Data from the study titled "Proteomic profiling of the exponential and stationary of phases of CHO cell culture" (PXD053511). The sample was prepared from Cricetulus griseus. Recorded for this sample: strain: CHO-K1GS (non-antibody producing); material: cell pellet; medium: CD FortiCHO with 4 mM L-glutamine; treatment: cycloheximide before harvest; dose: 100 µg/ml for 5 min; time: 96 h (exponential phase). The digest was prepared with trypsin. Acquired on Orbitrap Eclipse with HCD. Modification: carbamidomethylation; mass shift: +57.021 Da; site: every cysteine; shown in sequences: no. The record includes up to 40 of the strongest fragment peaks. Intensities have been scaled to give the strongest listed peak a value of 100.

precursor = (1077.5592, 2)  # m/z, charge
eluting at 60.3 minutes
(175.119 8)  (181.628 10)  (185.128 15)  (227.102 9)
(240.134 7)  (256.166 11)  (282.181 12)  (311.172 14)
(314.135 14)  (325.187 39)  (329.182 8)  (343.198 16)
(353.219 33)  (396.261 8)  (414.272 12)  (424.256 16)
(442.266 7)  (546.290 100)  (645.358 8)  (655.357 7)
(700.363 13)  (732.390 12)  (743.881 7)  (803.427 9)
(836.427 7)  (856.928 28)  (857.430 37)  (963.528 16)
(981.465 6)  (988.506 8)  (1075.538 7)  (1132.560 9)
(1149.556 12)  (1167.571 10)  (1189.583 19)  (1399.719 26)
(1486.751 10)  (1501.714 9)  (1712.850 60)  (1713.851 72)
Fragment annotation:
b2 185.128
internal PE 227.102
b3 256.166
internal PES 314.135
b4-H2O 325.187
internal AASV 329.182
b4 343.198
a5 414.272
b5-H2O 424.256
b5 442.266
y6 546.290
y7 645.358
y17++ 700.363
y8 732.390
y18++ 743.881
y9 803.427
y20++ 856.928
y10-NH3 857.430
y12 988.506
y13 1075.538
y14 1132.560
y15 1189.583
y17 1399.719
y18 1486.751
y20 1712.850
y20 iso1 1713.851
Leading candidate: LAASVPESPLGGSGGAASVPSAGSK (99%)
Modifications: none
Calculated monoisotopic mass: 2153.0964 Da
Mass error: +3.4 ppm
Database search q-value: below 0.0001
Order not fixed by the main ion series: L1-A2, P6-E7, P9-L10, G14-A16, P20-K25